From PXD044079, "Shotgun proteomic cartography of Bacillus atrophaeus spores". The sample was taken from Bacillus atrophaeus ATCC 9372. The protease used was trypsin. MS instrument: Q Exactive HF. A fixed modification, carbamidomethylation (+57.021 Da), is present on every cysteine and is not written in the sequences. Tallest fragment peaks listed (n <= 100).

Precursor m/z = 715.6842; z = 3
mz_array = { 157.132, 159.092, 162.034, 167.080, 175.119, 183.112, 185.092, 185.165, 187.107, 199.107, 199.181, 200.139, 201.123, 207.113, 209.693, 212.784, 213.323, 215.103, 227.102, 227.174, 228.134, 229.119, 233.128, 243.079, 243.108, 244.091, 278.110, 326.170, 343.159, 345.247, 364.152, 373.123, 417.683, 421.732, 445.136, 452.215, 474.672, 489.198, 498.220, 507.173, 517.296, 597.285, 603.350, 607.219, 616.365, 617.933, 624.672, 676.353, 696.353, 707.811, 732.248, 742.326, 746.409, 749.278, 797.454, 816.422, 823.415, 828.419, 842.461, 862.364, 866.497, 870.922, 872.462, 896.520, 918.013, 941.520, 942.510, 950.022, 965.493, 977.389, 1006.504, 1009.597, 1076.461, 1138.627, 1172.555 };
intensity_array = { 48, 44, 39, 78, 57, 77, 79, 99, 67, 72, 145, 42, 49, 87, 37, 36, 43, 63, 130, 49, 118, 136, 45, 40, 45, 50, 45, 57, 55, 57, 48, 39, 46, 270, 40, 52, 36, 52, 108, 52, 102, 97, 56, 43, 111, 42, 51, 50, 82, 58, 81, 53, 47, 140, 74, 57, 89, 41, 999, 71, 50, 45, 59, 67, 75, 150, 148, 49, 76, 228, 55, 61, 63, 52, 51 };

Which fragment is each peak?
y(8) at 842.461, y(8)++ at 421.732, b(8) at 977.389, y(9) at 941.520, b(6) at 749.278, y(6) at 616.365, internal PEVGD at 498.220, y(5) at 517.296, internal PEVGDV at 597.285, b(6)-NH3 at 732.248, b(7) at 862.364, b(9) at 1076.461, internal VPE at 326.170, y(3) at 345.247, internal DVQ at 343.159, b(4) at 507.173

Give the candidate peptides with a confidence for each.
TEEM[+15.9949]NQIDVQVPEVGDVVK
Match confidence: 99%

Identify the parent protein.
30S ribosomal protein S1 (rpsA, A0ABN3ZBF6), residues 2 to 20.

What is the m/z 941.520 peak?
The signal at m/z 941.520 corresponds to y(9), namely the last 9 residues (VPEVGDVVK), charge 1+.

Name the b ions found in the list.
b4, b6, b7, b8 and b9.